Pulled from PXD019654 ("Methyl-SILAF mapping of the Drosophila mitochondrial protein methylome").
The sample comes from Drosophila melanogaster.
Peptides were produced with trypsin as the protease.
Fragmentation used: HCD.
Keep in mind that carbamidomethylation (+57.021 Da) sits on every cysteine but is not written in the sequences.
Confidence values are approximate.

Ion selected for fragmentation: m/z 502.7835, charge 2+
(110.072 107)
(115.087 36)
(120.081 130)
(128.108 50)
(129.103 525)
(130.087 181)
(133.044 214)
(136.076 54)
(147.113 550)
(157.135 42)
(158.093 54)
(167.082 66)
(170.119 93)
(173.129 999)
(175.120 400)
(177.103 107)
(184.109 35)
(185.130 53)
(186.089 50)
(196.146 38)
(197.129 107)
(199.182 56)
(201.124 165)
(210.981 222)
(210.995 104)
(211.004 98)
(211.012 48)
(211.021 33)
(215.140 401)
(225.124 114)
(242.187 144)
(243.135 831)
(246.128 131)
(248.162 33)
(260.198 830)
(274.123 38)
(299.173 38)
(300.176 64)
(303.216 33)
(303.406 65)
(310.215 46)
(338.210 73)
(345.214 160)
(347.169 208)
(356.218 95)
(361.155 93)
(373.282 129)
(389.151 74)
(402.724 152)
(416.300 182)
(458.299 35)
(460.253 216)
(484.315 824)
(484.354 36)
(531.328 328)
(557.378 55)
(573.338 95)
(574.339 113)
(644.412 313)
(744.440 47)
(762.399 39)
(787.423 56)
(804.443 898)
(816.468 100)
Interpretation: SICIDIKR
P(correct): 0.99
Alternative assignments: none in contention
PTMs: only the fixed ones
Formula: C42H77N13O13S
Calculated monoisotopic mass: 1003.5485 Da
Backbone bonds with an ion: 6 of 7
Species: Drosophila melanogaster
Residues the ladder does not order: S1-I2
Fragment matches:
175.120,y1
303.216,y2
416.300,y3
531.328,y4
644.412,y5
804.443,y6
402.724,y6^2
201.124,b2
361.155,b3
158.093,y1-17
787.423,y6-17
173.129,a2
389.151,int. CID
133.044,imm. C(cam)